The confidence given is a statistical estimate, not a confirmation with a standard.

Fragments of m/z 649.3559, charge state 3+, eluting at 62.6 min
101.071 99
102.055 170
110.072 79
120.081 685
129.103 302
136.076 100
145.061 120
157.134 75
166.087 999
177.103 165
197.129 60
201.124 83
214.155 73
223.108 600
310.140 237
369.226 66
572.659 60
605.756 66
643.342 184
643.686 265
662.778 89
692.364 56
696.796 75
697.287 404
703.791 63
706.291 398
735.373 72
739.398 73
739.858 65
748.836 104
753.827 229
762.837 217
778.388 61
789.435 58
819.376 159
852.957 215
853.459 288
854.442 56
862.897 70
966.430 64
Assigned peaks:
369.226  y3
739.398  y6
852.957  y15++
101.071  a1
214.155  a2
643.342  precursor-H2O+++
643.686  precursor-NH3+++
102.055  imm. E
853.459  y15++ isotope
Top hit: QLGAVERPLDQLQEPPR
Estimated confidence: 60%
Could also be: n/a

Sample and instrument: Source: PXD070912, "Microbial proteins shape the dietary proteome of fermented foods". Bead-beating lysis in 5% SDS, S-Trap digestion with trypsin, 1 µg peptides on 75 cm PepMap C18 nanoLC, 140 min gradient, Orbitrap Exploris 480 DDA top-15. Sample conditions: material: tempeh; extract: SDS lysate, S-Trap tryptic peptides. enzyme=trypsin. MS instrument: Orbitrap Exploris 480 | fragmentation: HCD.